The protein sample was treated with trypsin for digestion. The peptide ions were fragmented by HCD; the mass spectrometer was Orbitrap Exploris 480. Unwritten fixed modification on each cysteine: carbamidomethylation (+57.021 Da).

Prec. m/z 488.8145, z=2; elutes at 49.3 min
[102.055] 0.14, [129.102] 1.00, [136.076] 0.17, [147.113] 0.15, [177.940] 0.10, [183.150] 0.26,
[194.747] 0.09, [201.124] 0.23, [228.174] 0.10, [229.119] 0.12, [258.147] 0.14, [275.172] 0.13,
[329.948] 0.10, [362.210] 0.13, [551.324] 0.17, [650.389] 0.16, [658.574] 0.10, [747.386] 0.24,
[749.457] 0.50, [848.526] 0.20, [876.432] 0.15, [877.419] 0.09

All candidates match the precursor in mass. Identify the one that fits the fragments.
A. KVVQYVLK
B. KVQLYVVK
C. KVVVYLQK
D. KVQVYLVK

Choose C, KVVVYLQK. Matched b and y ions stand at 5 for A, 4 for B, 7 for C and 4 for D.

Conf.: 99%
Ion assignments: y1-H2O at 129.10, imm. Y at 136.08, y1 at 147.11, b2 at 228.17, y2-NH3 at 258.15, y2 at 275.17, internal-VVY at 362.21, y4 at 551.32, y5 at 650.39, y6 at 749.46, y7 at 848.53